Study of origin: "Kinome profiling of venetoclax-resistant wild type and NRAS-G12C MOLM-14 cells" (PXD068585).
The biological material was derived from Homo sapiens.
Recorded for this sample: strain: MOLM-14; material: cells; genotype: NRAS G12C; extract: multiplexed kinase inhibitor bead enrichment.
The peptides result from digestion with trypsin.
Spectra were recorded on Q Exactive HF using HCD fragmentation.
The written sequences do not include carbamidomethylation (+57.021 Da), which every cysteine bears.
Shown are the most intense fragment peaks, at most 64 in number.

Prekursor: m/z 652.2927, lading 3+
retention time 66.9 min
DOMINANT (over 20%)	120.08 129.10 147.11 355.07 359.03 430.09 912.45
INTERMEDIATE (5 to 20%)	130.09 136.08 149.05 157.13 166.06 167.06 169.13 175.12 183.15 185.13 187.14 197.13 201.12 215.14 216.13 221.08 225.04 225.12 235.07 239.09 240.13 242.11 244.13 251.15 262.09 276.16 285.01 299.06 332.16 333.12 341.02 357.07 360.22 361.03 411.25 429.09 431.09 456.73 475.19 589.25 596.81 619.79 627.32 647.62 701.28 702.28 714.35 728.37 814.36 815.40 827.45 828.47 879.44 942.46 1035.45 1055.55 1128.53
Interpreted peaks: y1 +R at 175.12, y3 +VH at 411.25, y5 +SE at 627.32, y6 +T at 728.37, y7 +S at 815.40, y8 +P at 912.45, y8(2+) at 456.73, y10 +SE at 1128.53, b2 +TC at 262.09, b3 +A at 333.12, imm. F at 120.08
Rank 1: TCALM(ox)FSSEPSTSEVHR
ID confidence: secure
Formula: C80H127N23O30S2
Intensity explained: 19%
Bonds covered: 9 of 16
Protein: Isoform 3 of Tyrosine-protein kinase Fer (FER, P16591-3)
Precursor neutral mass: 1953.856 Da
Order not fixed by the main ion series: T1-C2, L4-S7, S8-E9, S13-E14, V15-H16